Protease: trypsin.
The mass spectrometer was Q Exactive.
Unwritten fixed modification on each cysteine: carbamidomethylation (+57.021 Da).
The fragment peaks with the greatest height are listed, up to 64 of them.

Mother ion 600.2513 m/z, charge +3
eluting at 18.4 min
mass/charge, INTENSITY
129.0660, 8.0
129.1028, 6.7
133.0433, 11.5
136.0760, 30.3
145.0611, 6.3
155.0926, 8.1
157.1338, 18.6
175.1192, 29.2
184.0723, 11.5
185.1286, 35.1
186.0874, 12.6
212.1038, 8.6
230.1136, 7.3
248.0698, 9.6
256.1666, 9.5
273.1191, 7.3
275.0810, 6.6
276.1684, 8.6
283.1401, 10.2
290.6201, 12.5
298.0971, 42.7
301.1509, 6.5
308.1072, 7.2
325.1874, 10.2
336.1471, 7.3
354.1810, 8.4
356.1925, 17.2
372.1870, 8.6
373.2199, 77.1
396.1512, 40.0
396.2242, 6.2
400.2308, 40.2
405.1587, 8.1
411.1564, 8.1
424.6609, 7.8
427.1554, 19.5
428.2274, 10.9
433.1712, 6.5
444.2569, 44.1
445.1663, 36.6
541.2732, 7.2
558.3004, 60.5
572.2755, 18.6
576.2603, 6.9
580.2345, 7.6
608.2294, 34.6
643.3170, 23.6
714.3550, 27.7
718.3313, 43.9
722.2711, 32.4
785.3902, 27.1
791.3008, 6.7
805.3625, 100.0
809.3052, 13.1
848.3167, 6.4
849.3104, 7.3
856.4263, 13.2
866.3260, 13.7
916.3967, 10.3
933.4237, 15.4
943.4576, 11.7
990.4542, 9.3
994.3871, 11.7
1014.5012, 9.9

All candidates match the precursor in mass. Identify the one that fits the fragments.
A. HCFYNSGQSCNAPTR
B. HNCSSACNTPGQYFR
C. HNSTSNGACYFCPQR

Option A. Per candidate, the matched b and y ions number 16 for A, 1 for B and 2 for C.

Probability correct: 0.99
Explained peaks: 133.0433: Imm-C(cam) | 136.0760: Imm-Y | 145.0611: int. SG | 175.1192: y1 | 186.0874: int. GQ | 248.0698: int. SC | 273.1191: int. SGQ | 275.0810: int. CN | 276.1684: y2 | 283.1401: int. NAP | 298.0971: b2 | 308.1072: int. CF | 356.1925: y3-NH3 | 373.2199: y3 | 396.1512: b6-H2O²⁺ | 405.1587: b6²⁺ | 424.6609: b7-H2O²⁺ | 427.1554: b3-H2O | 444.2569: y4 | 445.1663: b3 | 541.2732: y5-NH3 | 558.3004: y5 | 580.2345: a4 | 608.2294: b4 | 718.3313: y6 | 722.2711: b5 | 791.3008: b6-H2O | 805.3625: y7 | 809.3052: b6 | 848.3167: b7-H2O | 866.3260: b7 | 916.3967: y8-NH3 | 933.4237: y8 | 994.3871: b8
Probably mixed in: LAASAAAAGDGPAR, charge 2, m/z 599.81; its peaks: 185.1286: b2 | 256.1666: b3 | 400.2308: y4 | 572.2755: y6 | 643.3170: y7 | 714.3550: y8 | 785.3902: y9 | 856.4263: y10 | 943.4576: y11 | 1014.5012: y12